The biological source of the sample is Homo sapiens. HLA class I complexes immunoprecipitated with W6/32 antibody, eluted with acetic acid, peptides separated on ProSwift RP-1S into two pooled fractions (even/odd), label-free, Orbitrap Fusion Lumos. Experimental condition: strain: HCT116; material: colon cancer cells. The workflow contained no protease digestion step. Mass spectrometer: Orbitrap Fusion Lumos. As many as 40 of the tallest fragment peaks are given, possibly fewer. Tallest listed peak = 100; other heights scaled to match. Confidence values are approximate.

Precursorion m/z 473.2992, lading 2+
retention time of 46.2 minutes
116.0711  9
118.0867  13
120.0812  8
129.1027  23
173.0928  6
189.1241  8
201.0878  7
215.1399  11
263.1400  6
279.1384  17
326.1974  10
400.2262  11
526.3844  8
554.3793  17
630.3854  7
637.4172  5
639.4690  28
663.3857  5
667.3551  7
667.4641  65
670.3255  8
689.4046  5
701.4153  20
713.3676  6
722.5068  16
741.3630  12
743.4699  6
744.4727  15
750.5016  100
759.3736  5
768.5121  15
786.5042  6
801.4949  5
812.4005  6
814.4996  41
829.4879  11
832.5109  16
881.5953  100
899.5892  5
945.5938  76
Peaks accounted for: 279.1384: y2, 554.3793: b5, 667.4641: b6, 814.4996: b7, 215.1399: y2-CH4SO, 750.5016: b7-CH4SO, 526.3844: a5, 639.4690: a6, 786.5042: a7, 945.5938: precursor
Sequence: KRGVLLM(ox)L
Probability correct: 0.90
Precursor error: -0.3 ppm
Explained intensity: 49%
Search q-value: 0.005
Source protein: DNA replication licensing factor MCM6 (MCM6, Q14566)
Position in protein: 365-372
Taxon: Homo sapiens